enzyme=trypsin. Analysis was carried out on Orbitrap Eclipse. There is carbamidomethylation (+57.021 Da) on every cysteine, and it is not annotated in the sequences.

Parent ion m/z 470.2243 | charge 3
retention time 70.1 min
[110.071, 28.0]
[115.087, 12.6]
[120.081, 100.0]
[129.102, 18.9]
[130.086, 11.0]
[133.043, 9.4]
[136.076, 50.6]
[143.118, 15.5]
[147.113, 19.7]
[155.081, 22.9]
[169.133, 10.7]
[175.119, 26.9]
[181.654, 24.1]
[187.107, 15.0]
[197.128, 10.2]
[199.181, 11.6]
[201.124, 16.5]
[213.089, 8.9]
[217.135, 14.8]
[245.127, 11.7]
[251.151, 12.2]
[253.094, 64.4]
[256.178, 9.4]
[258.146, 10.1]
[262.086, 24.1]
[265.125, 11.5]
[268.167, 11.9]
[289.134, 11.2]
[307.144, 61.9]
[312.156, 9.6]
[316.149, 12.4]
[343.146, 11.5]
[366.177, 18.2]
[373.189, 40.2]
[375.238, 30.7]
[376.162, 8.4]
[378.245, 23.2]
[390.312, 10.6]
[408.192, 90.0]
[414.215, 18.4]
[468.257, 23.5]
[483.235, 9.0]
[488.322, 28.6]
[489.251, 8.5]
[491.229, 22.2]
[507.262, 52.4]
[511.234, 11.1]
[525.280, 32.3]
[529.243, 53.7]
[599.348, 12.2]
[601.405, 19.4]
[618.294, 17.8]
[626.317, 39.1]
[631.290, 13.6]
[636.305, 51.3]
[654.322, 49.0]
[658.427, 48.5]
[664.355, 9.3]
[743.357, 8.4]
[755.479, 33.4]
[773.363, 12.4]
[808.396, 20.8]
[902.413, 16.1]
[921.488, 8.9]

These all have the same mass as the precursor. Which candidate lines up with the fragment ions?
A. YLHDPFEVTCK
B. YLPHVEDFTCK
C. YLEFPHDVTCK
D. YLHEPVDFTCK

Candidate A, YLHDPFEVTCK. For the b and y ions, the match counts are 10 for A, 3 for B, 5 for C and 4 for D.

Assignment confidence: 0.99
Ion assignments: imm F (120.08), y3 (408.19), internal-HD (253.09), y2 (307.14), b4 (529.24), y4 (507.26), y5 (636.31), imm Y (136.08), imm H (110.07), internal-TC (262.09), y1 (147.11), y1-H2O (129.10), b3 (414.22), internal-LHD (366.18), y5-H2O (618.29), internal-VT (201.12), b7 (902.41), b6 (773.36), internal-LH (251.15), y4-H2O^2+ (245.13), b4^2+ (265.13), y2-H2O (289.13), b4-H2O (511.23), y1-NH3 (130.09), imm C(cam) (133.04), internal-DP (213.09), y4-H2O (489.25)